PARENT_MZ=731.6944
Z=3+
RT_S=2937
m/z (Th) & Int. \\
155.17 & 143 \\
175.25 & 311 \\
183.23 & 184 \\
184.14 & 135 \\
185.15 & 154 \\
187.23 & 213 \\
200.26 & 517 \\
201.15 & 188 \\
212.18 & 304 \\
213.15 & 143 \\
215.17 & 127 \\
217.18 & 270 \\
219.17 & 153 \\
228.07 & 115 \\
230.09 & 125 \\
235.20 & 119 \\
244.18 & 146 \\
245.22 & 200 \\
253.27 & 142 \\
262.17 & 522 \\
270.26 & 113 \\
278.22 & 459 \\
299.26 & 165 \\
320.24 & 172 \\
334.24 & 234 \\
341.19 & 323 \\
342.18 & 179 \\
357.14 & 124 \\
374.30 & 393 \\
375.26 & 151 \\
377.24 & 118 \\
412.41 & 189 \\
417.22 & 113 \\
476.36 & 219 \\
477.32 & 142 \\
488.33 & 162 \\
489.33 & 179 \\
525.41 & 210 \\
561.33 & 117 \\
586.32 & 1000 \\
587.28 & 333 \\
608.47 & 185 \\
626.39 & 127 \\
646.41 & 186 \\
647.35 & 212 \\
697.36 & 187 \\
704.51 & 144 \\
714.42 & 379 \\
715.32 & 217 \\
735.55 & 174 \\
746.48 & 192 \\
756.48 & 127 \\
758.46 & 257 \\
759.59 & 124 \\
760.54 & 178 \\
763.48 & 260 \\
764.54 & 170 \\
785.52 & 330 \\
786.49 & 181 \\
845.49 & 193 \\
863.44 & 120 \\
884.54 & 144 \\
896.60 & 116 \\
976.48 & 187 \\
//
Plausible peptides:
1) MLVGM[Oxidation]VDTIFADVAQPDQAR (prob. 0.55)
2) M[Oxidation]LVGMVDTIFADVAQPDQAR (prob. 0.40)
Source protein: rRNA 2'-O-methyltransferase fibrillarin (551992, A0A7M7TFY8) | Position in protein: 214-233 | Taxon: Apis mellifera | Measured neutral mass: 2192.061 Da
Assignments (top candidate):
- y1, 175.25
- a2, 217.18
- b2, 245.22
- y3, 374.30
- y4, 489.33
- y5, 586.32
- y5 isotope, 587.28
- b12-H2O++, 646.41
- b6, 647.35
- y6-NH3, 697.36
- y6, 714.42
- y6 isotope, 715.32
- y7, 785.52
- y7 isotope, 786.49
- b8-H2O, 845.49
- b8, 863.44
- y8, 884.54
- b9, 976.48

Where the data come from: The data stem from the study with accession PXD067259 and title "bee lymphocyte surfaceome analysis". The material is from Apis mellifera. Sample details: material: hemocytes; extract: cell-surface tryptic shaving peptides. The proteins underwent trypsin digestion. Precursors were fragmented using HCD; instrument: Orbitrap Exploris 240. Expect fragment mass errors of up to 0.5 m/z.